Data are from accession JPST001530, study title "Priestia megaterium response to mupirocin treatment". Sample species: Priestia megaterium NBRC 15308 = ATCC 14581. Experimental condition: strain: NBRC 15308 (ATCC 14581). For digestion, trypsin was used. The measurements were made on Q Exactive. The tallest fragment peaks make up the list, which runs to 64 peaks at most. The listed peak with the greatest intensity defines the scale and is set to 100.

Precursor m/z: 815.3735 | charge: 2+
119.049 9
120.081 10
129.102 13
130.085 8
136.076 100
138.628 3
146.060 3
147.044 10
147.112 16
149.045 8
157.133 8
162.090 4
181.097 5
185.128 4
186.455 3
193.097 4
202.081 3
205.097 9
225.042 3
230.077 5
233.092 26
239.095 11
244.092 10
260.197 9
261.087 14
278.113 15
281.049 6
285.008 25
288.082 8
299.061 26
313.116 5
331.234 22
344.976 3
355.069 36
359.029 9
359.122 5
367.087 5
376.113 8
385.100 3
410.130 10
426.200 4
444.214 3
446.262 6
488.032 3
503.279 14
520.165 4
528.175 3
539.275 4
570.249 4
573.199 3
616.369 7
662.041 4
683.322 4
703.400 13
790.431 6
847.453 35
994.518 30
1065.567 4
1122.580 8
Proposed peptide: YNDDGAFGSSLGDALK
Conf.: 99%
Mods: none
Molecular formula: C70H104N18O27
Mass error: +0.4 ppm
Matched intensity: 61%
Measured neutral mass: 1628.732 Da
Residues the ladder does not order: Y1-N2
Peak annotations:
120.08: imm(F)
129.10: y1-H2O
130.09: y1-NH3
136.08: imm(Y)
147.11: y1
157.13: internal AL-CO
185.13: internal AL
202.08: internal ND-CO
205.10: internal FG
230.08: internal ND
244.09: internal DGA
260.20: y2
261.09: b2-NH3
278.11: b2
288.08: internal DDG
331.23: y3
359.12: internal DDGA
376.11: b3-NH3
446.26: y4
503.28: y5
616.37: y6
703.40: y7
790.43: y8
847.45: y9
994.52: y10
1065.57: y11
1122.58: y12